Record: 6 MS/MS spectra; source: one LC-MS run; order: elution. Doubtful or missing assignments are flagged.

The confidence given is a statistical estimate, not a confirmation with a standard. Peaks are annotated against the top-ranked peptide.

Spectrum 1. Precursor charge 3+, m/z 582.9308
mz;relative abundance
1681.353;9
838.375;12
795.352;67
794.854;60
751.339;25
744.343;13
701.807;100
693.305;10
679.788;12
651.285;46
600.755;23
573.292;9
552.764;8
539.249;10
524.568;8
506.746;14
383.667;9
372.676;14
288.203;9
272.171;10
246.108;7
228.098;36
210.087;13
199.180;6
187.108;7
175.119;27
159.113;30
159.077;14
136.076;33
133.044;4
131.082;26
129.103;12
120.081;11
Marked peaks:
m/z 175.119: y1 +R
m/z 272.171: y2 +P
m/z 744.343: y6
m/z 372.676: y6^2+
m/z 600.755: y10^2+
m/z 651.285: y11^2+ +T
m/z 701.807: y12^2+ +T
m/z 751.339: y13^2+ +V
m/z 794.854: y14^2+ +S
m/z 838.375: y15^2+ +S
m/z 159.077: b2 +AS
m/z 246.108: b3 +S
m/z 228.098: b3-H2O
m/z 131.082: a2
m/z 159.113: internal-SV-CO
m/z 187.108: internal-SV
m/z 120.081: imm(F)
m/z 133.044: imm(C(cam))
m/z 795.352: y14^2+ isotope
Potential peptides:
1. ASSVTTFTGEPNTC[+57.0215]PR plus a sodium ion in place of a proton (+21.982 Da), site not determined (probable)
Protein: Cysteine-rich protein 2 (CRIP2, P52943); Position in protein: 113-128; Organism: Homo sapiens; Neutral mass: 1745.771 Da

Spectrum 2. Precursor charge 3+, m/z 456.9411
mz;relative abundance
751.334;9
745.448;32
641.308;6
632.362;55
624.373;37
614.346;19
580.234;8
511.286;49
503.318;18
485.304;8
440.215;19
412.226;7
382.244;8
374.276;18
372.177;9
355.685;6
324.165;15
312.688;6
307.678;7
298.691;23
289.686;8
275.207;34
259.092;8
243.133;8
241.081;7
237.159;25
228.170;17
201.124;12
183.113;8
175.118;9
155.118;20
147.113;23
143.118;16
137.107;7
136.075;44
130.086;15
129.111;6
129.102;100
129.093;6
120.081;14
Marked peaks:
m/z 147.113: y1 +K
m/z 275.207: y2 +K
m/z 374.276: y3 +V
m/z 503.318: y4 +E
m/z 632.362: y5 +E
m/z 745.448: y6 +L
m/z 382.244: b3 +[+26.0157]-VKQ
m/z 511.286: b4 +E
m/z 624.373: b5 +L
m/z 312.688: b5^2+
m/z 129.102: y1-H2O
m/z 130.086: y1-NH3
m/z 485.304: y4-H2O
m/z 614.346: y5-H2O
m/z 307.678: y5-H2O^2+
m/z 237.159: b2-NH3
m/z 183.113: b3-NH3^2+
m/z 228.170: internal-VK
m/z 241.081: internal-EE-H2O
m/z 243.133: internal-EL
m/z 259.092: internal-EE
m/z 372.177: internal-LEE
Potential peptides:
1. [+26.0157]-VKQELLEEVKK (probable)
Monoisotopic mass: 1367.8024 Da; Error: -0.7 ppm; Protein: Vasodilator-stimulated phosphoprotein (VASP, P50552); Position in protein: 347-357; Organism: Homo sapiens; Neutral mass: 1367.801 Da

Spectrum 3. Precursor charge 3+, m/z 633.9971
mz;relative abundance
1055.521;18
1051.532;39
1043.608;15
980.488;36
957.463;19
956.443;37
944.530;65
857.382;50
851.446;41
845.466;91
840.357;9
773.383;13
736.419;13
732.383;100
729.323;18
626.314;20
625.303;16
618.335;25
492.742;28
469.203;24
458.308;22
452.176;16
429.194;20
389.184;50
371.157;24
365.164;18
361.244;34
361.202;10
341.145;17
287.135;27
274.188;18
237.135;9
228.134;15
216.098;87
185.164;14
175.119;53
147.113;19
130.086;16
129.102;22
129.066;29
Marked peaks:
m/z 175.119: y1 +R
m/z 274.188: y2 +V
m/z 458.308: y4 +AI
m/z 618.335: y5 +C[+57.0215]
m/z 732.383: y6 +N
m/z 845.466: y7 +I
m/z 944.530: y8 +V
m/z 1043.608: y9 +V
m/z 389.184: b3 +KMQ[+0.9840]
m/z 729.323: b6 +PDQ
m/z 365.164: b6^2+
m/z 857.382: b7 +Q
m/z 429.194: b7^2+
m/z 956.443: b8 +V
m/z 1055.521: b9 +V
m/z 840.357: b7-NH3
m/z 228.134: internal-QV
m/z 341.145: internal-PDQ
m/z 469.203: internal-PDQQ
Potential peptides:
1. KMQ[+0.9840]PDQQVVINC[+57.0215]AIVR (probable)
Monoisotopic mass: 1898.9706 Da; Error: -0.6 ppm; Protein: Vasodilator-stimulated phosphoprotein (VASP, P50552); Position in protein: 53-68; Organism: Homo sapiens; Neutral mass: 1898.969 Da

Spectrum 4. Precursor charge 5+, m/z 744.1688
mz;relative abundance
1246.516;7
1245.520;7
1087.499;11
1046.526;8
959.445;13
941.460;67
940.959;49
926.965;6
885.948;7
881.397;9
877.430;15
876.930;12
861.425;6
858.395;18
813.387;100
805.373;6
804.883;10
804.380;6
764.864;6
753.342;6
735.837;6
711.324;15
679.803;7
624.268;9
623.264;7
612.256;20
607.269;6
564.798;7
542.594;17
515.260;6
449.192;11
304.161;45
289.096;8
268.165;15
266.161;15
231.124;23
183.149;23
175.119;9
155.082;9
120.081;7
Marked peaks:
m/z 175.119: y1 +R
m/z 304.161: y2 +E
m/z 607.269: y5 +STD
m/z 1245.520: y10
m/z 623.264: y10^2+
m/z 679.803: y11^2+ +I
m/z 764.864: y13^2+ +GL
m/z 813.387: y14^2+ +P
m/z 542.594: y14^3+
m/z 266.161: b2 +KH
m/z 861.425: b7
m/z 515.260: b9^2+ +PA
m/z 564.798: b10^2+ +V
m/z 876.930: b16^2+
m/z 940.959: b17^2+ +Q
m/z 804.380: y14-H2O^2+
m/z 941.460: b8-NH3
m/z 155.082: internal-PG
m/z 268.165: internal-PAV
m/z 449.192: internal-SHHS
m/z 120.081: imm(F)
m/z 804.883: y14-H2O^2+ isotope
m/z 877.430: b16^2+ isotope
m/z 1246.516: y10 isotope
Potential peptides:
1. KHPFYTSPAVVMAHGEQPIPGLINYSHHSTDER via the M+1 peak (probable)
Monoisotopic mass: 3714.8001 Da; Protein: Isoform 2 of Gephyrin (GPHN, Q9NQX3-2); Position in protein: 244-276; Organism: Homo sapiens; Neutral mass: 3715.808 Da (M+1 peak)

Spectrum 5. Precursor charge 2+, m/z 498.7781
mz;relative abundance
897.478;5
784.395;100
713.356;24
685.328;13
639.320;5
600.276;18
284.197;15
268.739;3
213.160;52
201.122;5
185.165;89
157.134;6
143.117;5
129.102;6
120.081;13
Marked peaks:
m/z 713.356: y5
m/z 784.395: y6 +A
m/z 897.478: y7 +L
m/z 213.160: b2 +VL
m/z 284.197: b3 +A
m/z 129.102: y1-H2O
m/z 185.165: a2
Potential peptides:
1. VLAEWKTK and a sodium ion in place of a proton (+21.982 Da), position not fixed by the fragments (uncertain)
Neutral mass: 995.542 Da

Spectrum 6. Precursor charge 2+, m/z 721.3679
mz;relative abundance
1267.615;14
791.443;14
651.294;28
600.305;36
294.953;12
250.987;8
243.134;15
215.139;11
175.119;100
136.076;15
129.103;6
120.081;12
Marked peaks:
m/z 175.119: y1 +R
m/z 791.443: y6
m/z 600.305: y10^2+
m/z 243.134: b2 +LE
m/z 651.294: b6
m/z 1267.615: b11
m/z 215.139: a2
m/z 120.081: imm(F)
Potential peptides:
1. LEGLTDEINFLR and a sodium ion in place of a proton (+21.982 Da), position not fixed by the fragments (uncertain)
Neutral mass: 1440.721 Da

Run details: Organism: Homo sapiens. The proteins were cleaved with trypsin. Data were collected with HCD fragmentation on Q Exactive.